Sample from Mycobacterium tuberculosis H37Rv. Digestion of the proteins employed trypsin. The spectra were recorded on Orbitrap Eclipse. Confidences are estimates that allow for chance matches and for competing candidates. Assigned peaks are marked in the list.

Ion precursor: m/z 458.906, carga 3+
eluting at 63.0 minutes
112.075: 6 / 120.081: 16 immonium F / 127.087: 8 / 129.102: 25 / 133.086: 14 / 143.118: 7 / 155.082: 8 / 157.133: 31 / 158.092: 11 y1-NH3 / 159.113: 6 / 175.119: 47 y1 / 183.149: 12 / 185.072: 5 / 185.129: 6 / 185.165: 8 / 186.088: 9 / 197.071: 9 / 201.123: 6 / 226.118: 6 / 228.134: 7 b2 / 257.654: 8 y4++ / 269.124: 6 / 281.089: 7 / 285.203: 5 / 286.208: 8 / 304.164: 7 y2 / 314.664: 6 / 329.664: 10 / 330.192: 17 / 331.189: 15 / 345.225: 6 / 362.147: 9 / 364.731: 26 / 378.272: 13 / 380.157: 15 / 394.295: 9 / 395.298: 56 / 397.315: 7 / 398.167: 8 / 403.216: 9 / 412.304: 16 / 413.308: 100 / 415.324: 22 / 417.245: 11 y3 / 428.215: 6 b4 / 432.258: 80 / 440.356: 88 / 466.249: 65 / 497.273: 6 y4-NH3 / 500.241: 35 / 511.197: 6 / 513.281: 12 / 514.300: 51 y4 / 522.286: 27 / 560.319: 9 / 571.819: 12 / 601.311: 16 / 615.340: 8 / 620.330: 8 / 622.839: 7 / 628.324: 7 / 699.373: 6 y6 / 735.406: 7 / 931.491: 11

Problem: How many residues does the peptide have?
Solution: Peptide length = 12 residues.

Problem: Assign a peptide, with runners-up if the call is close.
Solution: LNAEFTGQPIER (near certain, 99%)